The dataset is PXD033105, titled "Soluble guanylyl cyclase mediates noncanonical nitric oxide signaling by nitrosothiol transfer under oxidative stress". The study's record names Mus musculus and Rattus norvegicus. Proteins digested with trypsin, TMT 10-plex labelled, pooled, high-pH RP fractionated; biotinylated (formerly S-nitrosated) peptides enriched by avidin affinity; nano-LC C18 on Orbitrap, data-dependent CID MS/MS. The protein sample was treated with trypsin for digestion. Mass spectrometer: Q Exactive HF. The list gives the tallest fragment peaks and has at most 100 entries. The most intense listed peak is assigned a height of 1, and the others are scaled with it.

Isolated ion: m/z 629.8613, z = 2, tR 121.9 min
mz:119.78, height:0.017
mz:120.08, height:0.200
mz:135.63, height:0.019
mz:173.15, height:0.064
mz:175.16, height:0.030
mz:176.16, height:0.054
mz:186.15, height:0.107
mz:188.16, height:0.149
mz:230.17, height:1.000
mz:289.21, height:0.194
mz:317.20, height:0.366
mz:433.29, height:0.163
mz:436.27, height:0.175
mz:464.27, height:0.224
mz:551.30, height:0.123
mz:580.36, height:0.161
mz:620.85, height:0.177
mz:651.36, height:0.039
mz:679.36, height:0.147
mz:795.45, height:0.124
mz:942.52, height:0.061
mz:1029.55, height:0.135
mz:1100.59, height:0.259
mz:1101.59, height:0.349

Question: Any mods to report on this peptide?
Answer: Yes. Reportable: a TMT 6/10/11-plex tag on the N-terminus and a TMT 6/10/11-plex tag on K7.

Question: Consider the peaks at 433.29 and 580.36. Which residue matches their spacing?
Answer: The observed gap, 147.07, agrees with the residue mass of phenylalanine (F), 147.07.

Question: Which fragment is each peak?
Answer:
ion	m/z
intact tag	230.17
b1	317.20
b2	464.27
imm F	120.08
a1	289.21
precursor-H2O 2+	620.85
a2	436.27
y2	433.29
y3	580.36
b4	679.36
y5	795.45
b3	551.30
y6	942.52
a4	651.36

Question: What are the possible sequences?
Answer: [+229.1629]-SFSQFGK[+229.1629] 99%